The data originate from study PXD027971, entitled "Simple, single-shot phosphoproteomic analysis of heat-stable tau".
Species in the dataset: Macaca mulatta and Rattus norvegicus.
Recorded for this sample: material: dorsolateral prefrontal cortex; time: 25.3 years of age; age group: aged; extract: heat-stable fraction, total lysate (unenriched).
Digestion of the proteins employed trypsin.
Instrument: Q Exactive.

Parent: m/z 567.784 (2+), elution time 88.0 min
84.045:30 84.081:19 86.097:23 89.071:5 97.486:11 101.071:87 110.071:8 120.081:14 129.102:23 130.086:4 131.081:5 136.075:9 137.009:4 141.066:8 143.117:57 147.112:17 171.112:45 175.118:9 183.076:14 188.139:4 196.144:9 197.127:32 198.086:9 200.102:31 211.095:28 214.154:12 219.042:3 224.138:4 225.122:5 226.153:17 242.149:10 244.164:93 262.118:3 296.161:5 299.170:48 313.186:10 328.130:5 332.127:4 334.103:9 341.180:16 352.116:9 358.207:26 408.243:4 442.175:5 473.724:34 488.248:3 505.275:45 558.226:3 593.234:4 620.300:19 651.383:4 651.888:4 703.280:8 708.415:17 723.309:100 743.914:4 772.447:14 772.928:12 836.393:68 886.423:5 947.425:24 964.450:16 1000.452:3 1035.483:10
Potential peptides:
1. VAQLCDFNPK: very strong, 99%
Modifications: none | Chemical formula: C50H79N13O15S | Matched intensity: 77% | Backbone bonds with an ion: 9 of 9 | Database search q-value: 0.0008 | Measured neutral mass: 1133.553 Da | Order not fixed by the main ion series: none
Peak annotations:
y6+	723.309
y2+	244.164
immonium Q	101.071
y7+	836.393
a2+	143.117
b3+	299.170
y4+	505.275
b2+	171.112
y8-H2O++	473.724
int. AQ	200.102
immonium Q-NH3	84.045
y3+	358.207
y8-NH3+	947.425
immonium L/I	86.097
y1-H2O+	129.102
y5+	620.300
immonium K-NH3	84.081
y2-H2O+	226.153
y1+	147.112
y8+	964.450
y3-NH3+	341.180
immonium F	120.081
int. QL-CO	214.154
y9+	1035.483
int. QL	242.149
int. AQL	313.186
y1-NH3+	130.086
int. LCD	332.127
int. CD	219.042
int. FN	262.118
y4-NH3+	488.248